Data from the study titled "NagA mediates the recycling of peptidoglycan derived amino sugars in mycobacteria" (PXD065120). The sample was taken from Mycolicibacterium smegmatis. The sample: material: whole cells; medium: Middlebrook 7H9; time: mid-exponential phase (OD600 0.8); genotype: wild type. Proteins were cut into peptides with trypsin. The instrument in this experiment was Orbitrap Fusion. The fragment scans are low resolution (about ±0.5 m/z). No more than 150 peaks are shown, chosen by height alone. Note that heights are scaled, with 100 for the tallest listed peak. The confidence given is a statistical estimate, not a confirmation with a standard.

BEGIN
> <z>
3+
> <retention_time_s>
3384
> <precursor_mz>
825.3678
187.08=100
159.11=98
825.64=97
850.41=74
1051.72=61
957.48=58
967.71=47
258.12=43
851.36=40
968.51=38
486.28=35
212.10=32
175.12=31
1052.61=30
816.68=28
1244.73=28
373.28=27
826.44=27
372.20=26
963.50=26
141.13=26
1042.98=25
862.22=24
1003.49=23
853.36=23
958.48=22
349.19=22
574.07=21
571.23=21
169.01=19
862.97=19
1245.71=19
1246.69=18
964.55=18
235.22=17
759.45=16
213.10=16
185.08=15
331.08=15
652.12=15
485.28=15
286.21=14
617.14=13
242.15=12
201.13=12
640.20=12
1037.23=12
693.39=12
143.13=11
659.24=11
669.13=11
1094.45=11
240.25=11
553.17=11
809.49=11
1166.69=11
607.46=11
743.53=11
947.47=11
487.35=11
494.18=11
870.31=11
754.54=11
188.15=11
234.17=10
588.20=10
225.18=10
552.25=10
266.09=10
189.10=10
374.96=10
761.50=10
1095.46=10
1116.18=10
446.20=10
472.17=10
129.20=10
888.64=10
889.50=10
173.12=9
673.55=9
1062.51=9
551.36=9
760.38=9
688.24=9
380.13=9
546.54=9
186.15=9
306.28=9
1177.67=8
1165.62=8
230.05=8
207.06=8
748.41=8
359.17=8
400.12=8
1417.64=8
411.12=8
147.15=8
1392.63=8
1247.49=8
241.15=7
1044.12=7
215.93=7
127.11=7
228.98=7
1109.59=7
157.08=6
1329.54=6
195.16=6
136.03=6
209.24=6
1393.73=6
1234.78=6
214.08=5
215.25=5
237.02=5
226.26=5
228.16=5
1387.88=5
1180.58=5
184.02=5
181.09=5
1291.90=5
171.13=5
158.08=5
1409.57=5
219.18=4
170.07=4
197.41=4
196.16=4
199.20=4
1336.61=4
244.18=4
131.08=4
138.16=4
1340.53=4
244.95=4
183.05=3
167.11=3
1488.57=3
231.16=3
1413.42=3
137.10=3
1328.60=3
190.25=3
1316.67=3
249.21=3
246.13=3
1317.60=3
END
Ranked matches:
1) DAADPAPNPHATAEEVEAAMHDSK 99%
Modified residues: none
Elemental formula: C102H156N30O40S
Calculated monoisotopic mass: 2473.0816 Da
Error: -0.0 ppm
Share of listed intensity explained: 29%
Source protein: Methyltransferase, UbiE/COQ5 family protein (MSMEG_1049, A0QRA8)
Taxon: Mycolicibacterium smegmatis
Labelled peaks: 147.15 = y1 | 234.17 = y2 | 349.19 = y3 | 175.12 = y3^2 | 486.28 = y4 | 617.14 = y5 | 688.24 = y6 | 759.45 = y7 | 1316.67 = y12 | 1417.64 = y13 | 1488.57 = y14 | 862.22 = y16^2 | 967.71 = y18^2 | 1051.72 = y20^2 | 187.08 = b2 | 258.12 = b3 | 373.28 = b4 | 129.20 = y1-18 | 870.31 = y8-18 | 169.01 = b2-18 | 159.11 = a2 | 230.05 = a3 | 487.35 = y4 M+1 | 760.38 = y7 M+1 | 1317.60 = y12 M+1